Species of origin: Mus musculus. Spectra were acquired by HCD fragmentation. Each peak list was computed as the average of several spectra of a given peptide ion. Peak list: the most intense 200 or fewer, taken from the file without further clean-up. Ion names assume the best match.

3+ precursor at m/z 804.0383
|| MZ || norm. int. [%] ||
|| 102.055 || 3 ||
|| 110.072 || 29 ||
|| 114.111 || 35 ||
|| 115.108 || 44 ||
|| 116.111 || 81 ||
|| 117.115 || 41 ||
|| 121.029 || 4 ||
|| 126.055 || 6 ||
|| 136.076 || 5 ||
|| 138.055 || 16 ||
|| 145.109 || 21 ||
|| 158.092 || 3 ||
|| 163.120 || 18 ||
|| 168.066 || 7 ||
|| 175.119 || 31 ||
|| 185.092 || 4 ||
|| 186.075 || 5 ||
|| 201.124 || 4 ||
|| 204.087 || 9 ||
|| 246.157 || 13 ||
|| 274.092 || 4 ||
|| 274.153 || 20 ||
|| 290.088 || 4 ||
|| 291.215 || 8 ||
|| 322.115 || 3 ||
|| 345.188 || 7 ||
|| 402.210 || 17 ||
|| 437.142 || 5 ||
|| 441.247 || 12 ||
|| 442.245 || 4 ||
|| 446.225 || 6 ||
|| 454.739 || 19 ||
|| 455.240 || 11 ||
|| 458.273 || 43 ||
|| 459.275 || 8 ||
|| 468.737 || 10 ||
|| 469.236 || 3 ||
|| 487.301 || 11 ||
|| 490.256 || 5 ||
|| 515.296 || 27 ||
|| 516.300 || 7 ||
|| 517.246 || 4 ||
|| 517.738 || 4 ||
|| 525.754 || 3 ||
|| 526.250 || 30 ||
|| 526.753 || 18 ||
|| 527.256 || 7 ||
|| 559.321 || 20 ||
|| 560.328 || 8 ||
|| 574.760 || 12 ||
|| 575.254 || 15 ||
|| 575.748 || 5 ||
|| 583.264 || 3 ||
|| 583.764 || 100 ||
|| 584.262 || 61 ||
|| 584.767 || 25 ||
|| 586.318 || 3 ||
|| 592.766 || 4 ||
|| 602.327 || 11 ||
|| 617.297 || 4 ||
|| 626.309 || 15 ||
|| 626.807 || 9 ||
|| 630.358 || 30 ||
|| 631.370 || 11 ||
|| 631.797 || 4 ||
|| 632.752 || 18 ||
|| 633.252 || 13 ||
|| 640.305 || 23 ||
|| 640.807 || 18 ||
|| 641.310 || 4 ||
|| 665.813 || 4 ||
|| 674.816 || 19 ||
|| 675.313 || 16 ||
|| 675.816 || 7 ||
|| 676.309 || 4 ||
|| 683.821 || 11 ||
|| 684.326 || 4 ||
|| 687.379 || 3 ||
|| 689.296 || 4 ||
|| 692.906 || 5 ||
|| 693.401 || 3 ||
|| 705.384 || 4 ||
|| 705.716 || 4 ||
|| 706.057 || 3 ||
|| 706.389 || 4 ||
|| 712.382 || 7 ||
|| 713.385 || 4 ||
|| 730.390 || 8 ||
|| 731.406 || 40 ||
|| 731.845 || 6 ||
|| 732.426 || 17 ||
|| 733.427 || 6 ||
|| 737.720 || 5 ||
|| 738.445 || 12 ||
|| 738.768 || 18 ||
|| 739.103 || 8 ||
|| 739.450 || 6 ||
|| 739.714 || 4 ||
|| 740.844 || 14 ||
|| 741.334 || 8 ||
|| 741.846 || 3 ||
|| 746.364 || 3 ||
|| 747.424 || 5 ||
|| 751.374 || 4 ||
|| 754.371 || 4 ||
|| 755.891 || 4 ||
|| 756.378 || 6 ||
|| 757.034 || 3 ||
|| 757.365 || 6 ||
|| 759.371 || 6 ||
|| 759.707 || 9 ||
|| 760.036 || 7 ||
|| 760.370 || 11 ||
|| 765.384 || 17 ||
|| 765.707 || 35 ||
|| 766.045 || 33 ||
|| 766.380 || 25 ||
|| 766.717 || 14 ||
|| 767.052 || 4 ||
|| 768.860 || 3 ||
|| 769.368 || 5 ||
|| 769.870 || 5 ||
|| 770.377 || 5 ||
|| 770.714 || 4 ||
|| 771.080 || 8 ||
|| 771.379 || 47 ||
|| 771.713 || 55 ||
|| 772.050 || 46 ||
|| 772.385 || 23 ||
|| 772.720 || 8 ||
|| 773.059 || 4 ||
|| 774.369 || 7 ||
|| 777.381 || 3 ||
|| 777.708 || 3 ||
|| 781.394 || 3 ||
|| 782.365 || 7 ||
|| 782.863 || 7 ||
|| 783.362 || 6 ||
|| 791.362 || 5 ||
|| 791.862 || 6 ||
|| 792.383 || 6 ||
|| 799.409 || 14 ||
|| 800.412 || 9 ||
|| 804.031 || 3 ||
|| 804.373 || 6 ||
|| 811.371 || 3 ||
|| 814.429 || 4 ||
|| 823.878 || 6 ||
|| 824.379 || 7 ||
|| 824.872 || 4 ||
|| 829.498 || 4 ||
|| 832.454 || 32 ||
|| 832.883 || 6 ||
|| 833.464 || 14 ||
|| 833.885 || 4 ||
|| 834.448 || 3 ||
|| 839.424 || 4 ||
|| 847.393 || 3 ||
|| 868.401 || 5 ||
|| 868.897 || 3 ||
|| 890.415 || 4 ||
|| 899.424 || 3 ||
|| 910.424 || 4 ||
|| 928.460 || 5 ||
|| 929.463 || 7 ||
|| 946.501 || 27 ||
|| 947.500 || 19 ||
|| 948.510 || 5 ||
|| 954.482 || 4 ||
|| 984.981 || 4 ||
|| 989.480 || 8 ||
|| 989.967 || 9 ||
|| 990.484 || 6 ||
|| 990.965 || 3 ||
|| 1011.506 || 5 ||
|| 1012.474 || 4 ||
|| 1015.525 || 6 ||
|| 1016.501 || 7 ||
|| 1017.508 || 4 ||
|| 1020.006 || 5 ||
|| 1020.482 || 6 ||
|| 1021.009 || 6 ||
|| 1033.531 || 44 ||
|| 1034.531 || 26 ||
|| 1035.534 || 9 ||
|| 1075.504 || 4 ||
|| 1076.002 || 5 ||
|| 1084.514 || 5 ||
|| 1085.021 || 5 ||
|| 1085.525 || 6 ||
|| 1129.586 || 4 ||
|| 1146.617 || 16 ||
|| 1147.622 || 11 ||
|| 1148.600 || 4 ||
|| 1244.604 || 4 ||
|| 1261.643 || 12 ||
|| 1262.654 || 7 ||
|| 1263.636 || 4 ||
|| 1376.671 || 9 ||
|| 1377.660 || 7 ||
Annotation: y1 +R (175.119) | y4 +PSV (458.273) | y5 +T (559.321) | y6 +A (630.358) | y7 +T (731.406) | y8 +T (832.454) | y9 +N (946.501) | y10 +S (1033.531) | y11 +L (1146.617) | y12 +D (1261.643) | y13 +D (1376.671) | y14 2+ +H (757.365) | b1 +(+144.10)-E (274.153) | b2 +A (345.188) | b3 +G (402.210) | b4 +L (515.296) | b5 +S (602.327) | b6 +Q (730.390) | b10 2+ (632.752) | b11 2+ +L (689.296) | y1-NH3 (158.092) | y4-NH3 (441.247) | y9-NH3 (929.463) | y10-H2O (1015.525) | y10-NH3 (1016.501) | y11-NH3 (1129.586) | y12-NH3 (1244.604) | y17-H3PO4 2+ (899.424) | b6-H2O (712.382) | b7-H3PO4 (799.409) | b8-H3PO4 2+ (468.737) | b9-H3PO4 2+ (526.250) | b10-H3PO4 2+ (583.764) | b11-H3PO4 2+ (640.305) | b12-H3PO4 2+ (683.821) | b13-H3PO4 2+ (740.844) | b14-H3PO4 2+ (791.362) | a1 (246.157) | a4 (487.301) | parent-H3PO4 3+ (771.379) | parent 3+ (804.031) | int. PS (185.092) | int. LS (201.124) | imm(E) (102.055) | imm(H) (110.072) | cleaved tag (145.109) | reporter ion (114.111) | reporter ion (115.108) | reporter ion (116.111) | reporter ion (117.115) | y4-NH3 13C (442.245) | y4 13C (459.275) | b8-H3PO4 2+ 13C (469.236) | b4 13C (516.300) | b9-H3PO4 2+ 13C (526.753) | b9-H3PO4 2+ 13C2 (527.256) | y5 13C (560.328) | b10-H3PO4 2+ 13C (584.262) | b10-H3PO4 2+ 13C2 (584.767) | y6 13C (631.370) | b10 2+ 13C (633.252) | b11-H3PO4 2+ 13C (640.807) | b11-H3PO4 2+ 13C2 (641.310) | b12-H3PO4 2+ 13C (684.326) | b6-H2O 13C (713.385) | b13-H3PO4 2+ 13C (741.334) | b13-H3PO4 2+ 13C2 (741.846) | parent-H3PO4 3+ 13C (771.713) | parent-H3PO4 3+ 13C2 (772.050) | parent-H3PO4 3+ 13C3 (772.385) | b14-H3PO4 2+ 13C (791.862) | b7-H3PO4 13C (800.412) | parent 3+ 13C (804.373) | y8 13C (833.464) | y9 13C (947.500) | y9 13C2 (948.510) | y10-NH3 13C (1017.508) | y10 13C (1034.531) | y10 13C2 (1035.534) | y11 13C (1147.622) | y12 13C (1262.654) | y12 13C2 (1263.636) | y13 13C (1377.660)
Candidate peptides: {"(+144.10)-EAGLSQS(+79.97)HDDLSNTTATPSVR": "98%"}
Monoisotopic mass: 2409.0931 Da | Matched intensity: 64% | Backbone bonds with an ion: 18 of 20 | Taxon: Mus musculus